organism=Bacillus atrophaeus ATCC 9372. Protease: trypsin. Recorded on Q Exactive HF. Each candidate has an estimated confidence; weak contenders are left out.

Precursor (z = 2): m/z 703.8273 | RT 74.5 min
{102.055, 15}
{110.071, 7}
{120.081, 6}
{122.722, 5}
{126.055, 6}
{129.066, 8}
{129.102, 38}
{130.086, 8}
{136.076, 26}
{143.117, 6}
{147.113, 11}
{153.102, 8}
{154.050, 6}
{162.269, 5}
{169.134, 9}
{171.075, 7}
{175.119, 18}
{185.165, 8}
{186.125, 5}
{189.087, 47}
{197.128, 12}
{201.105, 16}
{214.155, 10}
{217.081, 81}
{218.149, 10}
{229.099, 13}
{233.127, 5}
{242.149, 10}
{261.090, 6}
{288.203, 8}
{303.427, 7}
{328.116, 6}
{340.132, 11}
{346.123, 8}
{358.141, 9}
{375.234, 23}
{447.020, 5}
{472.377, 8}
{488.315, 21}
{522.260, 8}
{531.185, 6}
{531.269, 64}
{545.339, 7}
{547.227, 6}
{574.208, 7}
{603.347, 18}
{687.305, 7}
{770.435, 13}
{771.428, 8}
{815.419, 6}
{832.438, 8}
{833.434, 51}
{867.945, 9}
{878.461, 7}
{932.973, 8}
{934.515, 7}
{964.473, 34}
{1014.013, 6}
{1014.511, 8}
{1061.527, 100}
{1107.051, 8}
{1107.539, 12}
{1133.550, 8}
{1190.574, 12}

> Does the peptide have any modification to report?
No modification to report.

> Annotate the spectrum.
175.119 y1; 288.203 y2; 375.234 y3; 488.315 y4; 603.347 y5; 833.434 y7; 964.473 y8; 1061.527 y9; 531.269 y9++; 1190.574 y10; 217.081 b2; 346.123 b3; 815.419 y7-H2O; 522.260 y9-H2O++; 328.116 b3-H2O; 189.087 a2; 201.105 int PM-CO; 229.099 int PM; 261.090 int ME; 340.132 int EPM-H2O; 358.141 int EPM; 102.055 imm E

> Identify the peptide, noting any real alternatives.
SEEPMETDISLR
Estimated confidence: very high, 99%
Also possible: n/a

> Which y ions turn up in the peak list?
y1, y2, y3, y4, y5, y7, y8, y9 and y10.

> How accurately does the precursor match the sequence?
Computed m/z 703.8270, giving +0.4 ppm error.

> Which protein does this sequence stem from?
non-reducing end alpha-L-arabinofuranosidase (BATR1942_12120, A0ABN3ZCB6), residues 427 to 438.